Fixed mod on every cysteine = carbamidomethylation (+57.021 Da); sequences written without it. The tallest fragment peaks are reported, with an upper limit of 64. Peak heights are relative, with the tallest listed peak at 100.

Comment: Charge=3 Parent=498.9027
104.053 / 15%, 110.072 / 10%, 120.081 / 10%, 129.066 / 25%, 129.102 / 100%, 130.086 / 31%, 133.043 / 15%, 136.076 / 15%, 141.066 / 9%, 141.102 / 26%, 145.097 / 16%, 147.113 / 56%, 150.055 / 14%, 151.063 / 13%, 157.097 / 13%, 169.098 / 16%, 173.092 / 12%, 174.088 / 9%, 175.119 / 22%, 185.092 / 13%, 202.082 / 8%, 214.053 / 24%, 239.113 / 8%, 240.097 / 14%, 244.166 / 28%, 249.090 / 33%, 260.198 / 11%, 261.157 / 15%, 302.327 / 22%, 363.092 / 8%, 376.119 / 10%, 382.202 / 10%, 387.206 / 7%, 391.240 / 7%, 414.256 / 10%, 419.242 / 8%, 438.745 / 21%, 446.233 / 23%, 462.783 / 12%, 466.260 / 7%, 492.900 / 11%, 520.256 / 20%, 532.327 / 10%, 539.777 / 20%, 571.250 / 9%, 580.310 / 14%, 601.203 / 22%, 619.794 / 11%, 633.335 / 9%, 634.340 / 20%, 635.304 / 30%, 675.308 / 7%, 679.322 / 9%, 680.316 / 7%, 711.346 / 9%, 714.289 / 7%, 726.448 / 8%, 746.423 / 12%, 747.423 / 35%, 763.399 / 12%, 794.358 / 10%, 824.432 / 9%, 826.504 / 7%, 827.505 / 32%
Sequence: QQCSDLKDEMIK (0.99)
Chemical formula: C60H103N17O23S2
Monoisotopic mass: 1493.6854 Da
Mass error: +0.6 ppm
Share of listed intensity explained: 39%
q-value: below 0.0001
Order not shown by the fragments: S4-D5, D8-E9
Explained peaks:
104.053 / 15% imm(M), 110.072 / 10% none, 120.081 / 10% none, 129.066 / 25% none, 129.102 / 100% y1-18, 130.086 / 31% y1-17, 133.043 / 15% imm(C(cam)), 136.076 / 15% none, 141.066 / 9% none, 141.102 / 26% none, 145.097 / 16% none, 147.113 / 56% y1, 150.055 / 14% none, 151.063 / 13% none, 157.097 / 13% none, 169.098 / 16% none, 173.092 / 12% none, 174.088 / 9% none, 175.119 / 22% none, 185.092 / 13% none, 202.082 / 8% none, 214.053 / 24% none, 239.113 / 8% b2-18, 240.097 / 14% b2-17, 244.166 / 28% none, 249.090 / 33% none, 260.198 / 11% y2, 261.157 / 15% none, 302.327 / 22% none, 363.092 / 8% none, 376.119 / 10% int. DEM, 382.202 / 10% y6(2+), 387.206 / 7% none, 391.240 / 7% y3, 414.256 / 10% none, 419.242 / 8% none, 438.745 / 21% y7(2+), 446.233 / 23% none, 462.783 / 12% none, 466.260 / 7% none, 492.900 / 11% precursor-18(3+), 520.256 / 20% none, 532.327 / 10% none, 539.777 / 20% y9(2+), 571.250 / 9% none, 580.310 / 14% none, 601.203 / 22% b5-18, 619.794 / 11% y10(2+), 633.335 / 9% none, 634.340 / 20% none, 635.304 / 30% y5, 675.308 / 7% y11-17(2+), 679.322 / 9% none, 680.316 / 7% none, 711.346 / 9% none, 714.289 / 7% b6-18, 726.448 / 8% none, 746.423 / 12% none, 747.423 / 35% none, 763.399 / 12% y6, 794.358 / 10% none, 824.432 / 9% none, 826.504 / 7% none, 827.505 / 32% none

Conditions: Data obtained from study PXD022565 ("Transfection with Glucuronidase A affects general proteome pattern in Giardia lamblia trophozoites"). The biological material was derived from Giardia duodenalis assemblage B. Sample details: strain: WBC6; material: trophozoites; genotype: wild type (untransfected); medium: modified TYI-S-33. The peptides come from proteins digested with trypsin. The instrument was Q Exactive HF, and the fragmentation method was HCD.